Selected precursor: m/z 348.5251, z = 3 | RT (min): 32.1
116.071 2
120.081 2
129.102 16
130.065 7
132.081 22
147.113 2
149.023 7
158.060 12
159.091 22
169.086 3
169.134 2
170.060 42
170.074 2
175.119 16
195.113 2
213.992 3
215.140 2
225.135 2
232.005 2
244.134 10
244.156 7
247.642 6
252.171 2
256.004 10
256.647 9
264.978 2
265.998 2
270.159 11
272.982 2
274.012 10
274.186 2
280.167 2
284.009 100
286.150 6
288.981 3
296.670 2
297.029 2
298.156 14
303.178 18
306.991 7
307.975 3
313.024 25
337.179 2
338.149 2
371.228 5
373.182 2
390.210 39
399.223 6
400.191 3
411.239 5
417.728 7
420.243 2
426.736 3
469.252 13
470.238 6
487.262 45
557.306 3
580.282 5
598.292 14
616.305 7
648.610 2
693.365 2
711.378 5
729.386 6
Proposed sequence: WKLEPSQR
Conf.: secure
Formula: C47H74N14O13 | Error: -2.4 ppm | Species: Homo sapiens | Order taken from the database: W1-K2
Peaks accounted for: 159.09 immonium W | 175.12 y1 | 244.13 y4^2+ | 286.15 y2-NH3 | 298.16 b2-NH3 | 303.18 y2 | 371.23 internal-KLE | 373.18 y3-NH3 | 390.21 y3 | 411.24 b3-NH3 | 420.24 y7-H2O^2+ | 469.25 y4-H2O | 470.24 y4-NH3 | 487.26 y4 | 557.31 b4 | 598.29 y5-H2O | 616.31 y5 | 711.38 y6-H2O | 729.39 y6

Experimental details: Source species: Homo sapiens. Digest: trypsin. Fragmentation | HCD.